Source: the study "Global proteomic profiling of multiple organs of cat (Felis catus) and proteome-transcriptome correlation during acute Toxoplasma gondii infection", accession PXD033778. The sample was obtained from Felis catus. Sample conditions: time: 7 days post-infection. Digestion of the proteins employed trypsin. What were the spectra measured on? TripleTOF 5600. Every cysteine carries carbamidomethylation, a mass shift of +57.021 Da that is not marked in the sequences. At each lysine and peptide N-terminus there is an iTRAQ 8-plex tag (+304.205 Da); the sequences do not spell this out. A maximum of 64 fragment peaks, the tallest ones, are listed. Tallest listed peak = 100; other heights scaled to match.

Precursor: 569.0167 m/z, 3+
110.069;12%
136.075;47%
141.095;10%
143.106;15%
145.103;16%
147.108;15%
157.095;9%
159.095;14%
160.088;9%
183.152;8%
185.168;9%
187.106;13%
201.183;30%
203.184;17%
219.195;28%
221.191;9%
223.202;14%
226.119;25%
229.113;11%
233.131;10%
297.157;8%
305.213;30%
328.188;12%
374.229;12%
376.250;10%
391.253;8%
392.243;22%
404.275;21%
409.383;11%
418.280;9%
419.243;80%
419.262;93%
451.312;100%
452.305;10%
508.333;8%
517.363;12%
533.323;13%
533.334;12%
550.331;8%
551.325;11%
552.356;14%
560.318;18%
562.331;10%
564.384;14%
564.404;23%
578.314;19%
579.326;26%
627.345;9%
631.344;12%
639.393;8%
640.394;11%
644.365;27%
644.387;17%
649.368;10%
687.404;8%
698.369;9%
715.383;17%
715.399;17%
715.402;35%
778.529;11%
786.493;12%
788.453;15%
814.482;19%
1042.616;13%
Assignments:
m/z 297.16: int(PQA)
m/z 305.21: cleaved tag
m/z 328.19: int(VLD)
m/z 419.26: b1
m/z 451.31: y1
m/z 564.40: y2
m/z 627.35: b3-NH3
m/z 644.37: b3
m/z 698.37: b4-NH3
m/z 715.40: b4
m/z 814.48: b5
Peptide call: NPQAVLDVLK
Estimated probability: 99%
Modifications: only the fixed ones; Precursor error: -6.6 ppm; Share of listed intensity explained: 31%; Backbone bonds with an ion: 6 of 9; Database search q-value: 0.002; Measured neutral mass: 1704.028 Da; Stretches of unproven order: P2-Q3, L6-V8